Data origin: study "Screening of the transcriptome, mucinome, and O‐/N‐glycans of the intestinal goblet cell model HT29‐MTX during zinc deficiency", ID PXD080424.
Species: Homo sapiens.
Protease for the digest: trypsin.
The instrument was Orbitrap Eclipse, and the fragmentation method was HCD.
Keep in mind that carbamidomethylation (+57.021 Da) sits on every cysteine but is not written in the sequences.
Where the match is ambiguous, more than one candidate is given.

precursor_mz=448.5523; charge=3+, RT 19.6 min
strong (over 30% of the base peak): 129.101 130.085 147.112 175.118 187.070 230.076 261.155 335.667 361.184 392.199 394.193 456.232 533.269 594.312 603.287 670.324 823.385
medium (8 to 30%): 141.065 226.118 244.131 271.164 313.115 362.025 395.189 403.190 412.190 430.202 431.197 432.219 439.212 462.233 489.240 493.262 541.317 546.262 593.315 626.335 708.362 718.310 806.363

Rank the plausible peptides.
ARGGNIGDGGGAADR
How sure: 99%

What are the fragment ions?
- b5, 456.232
- y1, 175.118
- y7, 603.287
- int. GDG, 230.076
- y3, 361.184
- y6, 546.262
- y5, 489.240
- y8, 718.310
- y4, 432.219
- b7, 626.335